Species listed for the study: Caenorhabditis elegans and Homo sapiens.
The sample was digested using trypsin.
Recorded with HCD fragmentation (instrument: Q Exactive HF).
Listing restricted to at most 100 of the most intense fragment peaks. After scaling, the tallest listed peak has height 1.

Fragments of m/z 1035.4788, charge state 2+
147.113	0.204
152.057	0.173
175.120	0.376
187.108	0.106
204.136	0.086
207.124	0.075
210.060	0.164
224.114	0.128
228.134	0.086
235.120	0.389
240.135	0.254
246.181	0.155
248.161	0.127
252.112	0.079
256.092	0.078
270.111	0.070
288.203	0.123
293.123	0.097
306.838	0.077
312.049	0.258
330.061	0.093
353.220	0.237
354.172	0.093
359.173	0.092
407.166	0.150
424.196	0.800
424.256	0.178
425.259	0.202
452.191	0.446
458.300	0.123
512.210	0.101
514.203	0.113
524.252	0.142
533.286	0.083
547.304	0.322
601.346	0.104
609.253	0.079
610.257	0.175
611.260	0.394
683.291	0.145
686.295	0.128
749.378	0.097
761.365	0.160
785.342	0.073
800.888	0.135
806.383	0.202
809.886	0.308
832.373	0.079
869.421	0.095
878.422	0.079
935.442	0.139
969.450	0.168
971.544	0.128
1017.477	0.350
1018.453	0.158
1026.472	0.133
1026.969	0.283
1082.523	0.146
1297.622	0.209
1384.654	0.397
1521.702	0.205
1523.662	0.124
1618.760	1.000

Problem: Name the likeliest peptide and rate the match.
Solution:
#1 AENHPHSSQLYGSDMQIR (0.99)

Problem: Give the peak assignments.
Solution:
y1 +R	175.12
y2 +I	288.20
y4 +MQ	547.30
y7 +GSD	806.38
y8 +Y	969.45
y9 +L	1082.52
y11 +SQ	1297.62
y12 +S	1384.65
y13 +H	1521.70
y13++	761.37
y14 +P	1618.76
y14++	809.89
y15++ +H	878.42
y16++ +N	935.44
b4	452.19
b6 +PH	686.30
b14	1523.66
y14-H2O++	800.89
y15-H2O++	869.42
a4	424.20
precursor-H2O++	1026.47
precursor-NH3++	1026.97
internal-HP-CO	207.12
internal-NH-CO	224.11
internal-HP	235.12
internal-NH	252.11

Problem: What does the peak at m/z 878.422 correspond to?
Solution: m/z 878.422: y15++, the last 15 residues (HPHSSQLYGSDMQIR), charge 2+.